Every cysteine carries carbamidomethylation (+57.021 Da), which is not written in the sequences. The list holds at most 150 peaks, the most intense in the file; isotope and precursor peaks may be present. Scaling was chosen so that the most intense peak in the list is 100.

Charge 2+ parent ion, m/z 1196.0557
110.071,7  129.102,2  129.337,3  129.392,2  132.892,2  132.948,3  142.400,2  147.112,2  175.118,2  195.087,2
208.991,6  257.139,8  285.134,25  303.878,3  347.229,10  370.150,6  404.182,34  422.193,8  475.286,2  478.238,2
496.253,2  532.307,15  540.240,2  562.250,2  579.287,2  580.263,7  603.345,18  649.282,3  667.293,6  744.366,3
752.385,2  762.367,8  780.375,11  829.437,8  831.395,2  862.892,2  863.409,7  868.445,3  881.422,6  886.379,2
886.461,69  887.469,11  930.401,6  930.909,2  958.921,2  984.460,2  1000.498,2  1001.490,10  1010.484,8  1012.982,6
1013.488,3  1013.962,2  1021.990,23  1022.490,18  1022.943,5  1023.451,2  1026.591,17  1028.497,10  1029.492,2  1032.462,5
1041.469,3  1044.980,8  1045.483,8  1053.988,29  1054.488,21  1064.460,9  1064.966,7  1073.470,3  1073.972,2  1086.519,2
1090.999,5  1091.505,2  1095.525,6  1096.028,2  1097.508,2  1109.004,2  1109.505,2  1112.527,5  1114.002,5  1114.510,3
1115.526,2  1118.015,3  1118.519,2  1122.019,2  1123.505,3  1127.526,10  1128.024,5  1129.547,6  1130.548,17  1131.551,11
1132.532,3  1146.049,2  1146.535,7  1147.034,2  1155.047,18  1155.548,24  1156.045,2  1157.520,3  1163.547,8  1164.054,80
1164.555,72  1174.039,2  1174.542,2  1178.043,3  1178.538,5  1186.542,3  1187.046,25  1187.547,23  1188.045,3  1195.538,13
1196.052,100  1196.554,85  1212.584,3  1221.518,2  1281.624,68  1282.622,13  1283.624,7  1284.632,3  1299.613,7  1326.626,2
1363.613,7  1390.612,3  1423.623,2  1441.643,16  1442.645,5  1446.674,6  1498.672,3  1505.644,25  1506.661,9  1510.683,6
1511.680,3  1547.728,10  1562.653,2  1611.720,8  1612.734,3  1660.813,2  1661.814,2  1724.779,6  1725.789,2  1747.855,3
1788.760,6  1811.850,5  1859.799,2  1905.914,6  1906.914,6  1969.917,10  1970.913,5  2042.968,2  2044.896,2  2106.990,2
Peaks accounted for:
y1 +K 147.112
y3 +TV 347.229
y4 +Q 475.286
y5 +G 532.307
y6 +A 603.345
y8 +PE 829.437
y9 +G 886.461
y10 +D 1001.490
y11 +Q 1129.547
y13 +SM[+15.9949] 1363.613
y14 +F 1510.683
y15 +T 1611.720
y17 +SL 1811.850
y19 +GT 1969.917
y20 +H 2106.990
y20++ 1053.988
y21++ +F 1127.526
b2 +HF 285.134
b3 +H 422.193
b5 +GT 580.263
b6 +S 667.293
b7 +L 780.375
b8 +T 881.422
b9 +F 1028.497
b12 +SM[+15.9949]Q 1390.612
b13 +D 1505.644
b14 +G 1562.653
b16 +PE 1788.760
b17 +A 1859.799
b17++ 930.401
b18++ +G 958.921
b19 +Q 2044.896
b19++ 1022.943
b20++ +T 1073.470
y1-H2O 129.102
y9-H2O 868.445
y10-NH3 984.460
y11-NH3 1112.527
y12-CH4SO 1212.584
y13-CH4SO 1299.613
y14-CH4SO 1446.674
y15-CH4SO 1547.728
y16-CH4SO 1660.813
y17-CH4SO 1747.855
y19-CH4SO 1905.914
y20-CH4SO 2042.968
y20-CH4SO++ 1021.990
y20-H2O++ 1044.980
y21-CH4SO++ 1095.525
b3-H2O 404.182
b5-H2O 562.250
b6-H2O 649.282
b7-H2O 762.367
b8-H2O 863.409
b9-H2O 1010.484
b10-H2O 1097.508
b12-CH4SO 1326.626
b13-CH4SO 1441.643
b14-CH4SO 1498.672
b16-NH3++ 886.379
b20-H2O++ 1064.460
b21-H2O++ 1114.002
a2 257.139
a7 752.385
a9 1000.498
p-CH4SO++ 1164.054
p-H2O++ 1187.046
p++ 1196.052
HG internal 195.087
H immonium 110.071
y9 13C 887.469
b17++ 13C 930.909
y20-CH4SO++ 13C 1022.490
b19++ 13C 1023.451
b9 13C 1029.492
y20-H2O++ 13C 1045.483
y20++ 13C 1054.488
b20-H2O++ 13C 1064.966
b20++ 13C 1073.972
y21-CH4SO++ 13C 1096.028
b21-H2O++ 13C 1114.510
y21++ 13C 1128.024
p-CH4SO++ 13C 1164.555
p-H2O++ 13C 1187.547
p-H2O++ 13C2 1188.045
p++ 13C 1196.554
b13-CH4SO 13C 1442.645
y14 13C 1511.680
y15 13C 1612.734
y16-CH4SO 13C 1661.814
y19-CH4SO 13C 1906.914
y19 13C 1970.913
Match: HFHGTSLTFSM[+15.9949]QDGPEAGQTVK
How sure: almost certain
Runners-up: -
Calculated monoisotopic mass: 2390.0961 Da
Explained intensity: 76%
Backbone bonds with an ion: 18 of 21
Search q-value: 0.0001
Organism: Homo sapiens
Precursor neutral mass: 2390.097 Da
Order not shown by the fragments: G4-T5, S10-M11, P15-E16

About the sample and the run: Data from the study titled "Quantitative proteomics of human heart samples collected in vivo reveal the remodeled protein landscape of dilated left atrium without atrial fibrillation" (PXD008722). The sample originates from Homo sapiens. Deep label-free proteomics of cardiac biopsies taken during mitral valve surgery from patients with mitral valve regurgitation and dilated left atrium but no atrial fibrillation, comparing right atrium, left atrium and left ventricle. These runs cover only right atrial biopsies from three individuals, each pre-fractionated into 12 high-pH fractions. Protease for the digest: trypsin. Run on Q Exactive, fragmented with HCD.